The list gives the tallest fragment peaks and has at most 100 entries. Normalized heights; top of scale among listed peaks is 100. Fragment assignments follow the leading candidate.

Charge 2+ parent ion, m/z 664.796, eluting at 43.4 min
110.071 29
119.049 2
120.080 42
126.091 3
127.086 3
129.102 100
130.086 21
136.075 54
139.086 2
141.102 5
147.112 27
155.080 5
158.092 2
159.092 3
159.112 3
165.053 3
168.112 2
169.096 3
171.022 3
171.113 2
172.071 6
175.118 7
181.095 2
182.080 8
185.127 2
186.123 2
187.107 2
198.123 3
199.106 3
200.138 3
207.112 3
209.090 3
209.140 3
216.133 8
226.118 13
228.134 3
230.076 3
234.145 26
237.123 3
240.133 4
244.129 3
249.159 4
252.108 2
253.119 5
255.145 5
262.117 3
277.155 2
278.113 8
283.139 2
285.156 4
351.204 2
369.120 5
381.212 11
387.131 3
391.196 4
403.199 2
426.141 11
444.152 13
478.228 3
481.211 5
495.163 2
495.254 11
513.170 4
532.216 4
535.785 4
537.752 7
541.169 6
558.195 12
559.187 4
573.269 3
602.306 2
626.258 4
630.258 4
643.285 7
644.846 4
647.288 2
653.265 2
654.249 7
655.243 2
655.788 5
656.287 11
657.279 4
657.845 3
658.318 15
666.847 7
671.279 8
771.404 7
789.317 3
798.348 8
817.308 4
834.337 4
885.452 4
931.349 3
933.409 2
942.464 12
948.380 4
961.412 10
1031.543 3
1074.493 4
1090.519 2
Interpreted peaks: 129.102 (y(1)-H2O+); 136.075 (imm(Y)); 120.080 (imm(F)); 147.112 (y(1)+); 234.145 (y(2)+); 130.086 (y(1)-NH3+); 658.318 (y(5)+); 444.152 (b(4)+); 942.464 (y(8)+); 558.195 (b(5)+); 495.254 (y(4)+); 656.287 (parent-NH3++); 381.212 (y(3)+); 426.141 (b(4)-H2O+); 278.113 (internal YN); 671.279 (b(6)+); 216.133 (y(2)-H2O+); 771.404 (y(6)+); 643.285 (a(6)+); 654.249 (b(6)-NH3+); 172.071 (internal GN); 541.169 (b(5)-NH3+); 655.788 (parent-H2O++); 369.120 (b(3)-H2O+); 285.156 (internal GNL); 249.159 (internal LY-CO); 817.308 (b(7)-NH3+); 391.196 (internal NLY); 948.380 (b(8)+); 885.452 (y(7)+); 535.785 (y(9)++); 834.337 (b(7)+); 262.117 (internal NF); 228.134 (internal NL); 931.349 (b(8)-NH3+); 200.138 (internal NL-CO); 244.129 (internal DK); 478.228 (y(4)-NH3+); 387.131 (b(3)+); 277.155 (internal LY); 186.123 (internal KG); 653.265 (b(6)-H2O+)
Plausible peptides: {"C(pyrocam)DKGNLYNFSK": 0.75}

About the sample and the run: The biological material was derived from Homo sapiens. Sample conditions: strain: Expi293F; material: purified recombinant PBAF complex bound to acetylated nucleosome; treatment: DSS cross-linking with ADP-BeF3. For digestion, trypsin was used. Acquired on Q Exactive with HCD.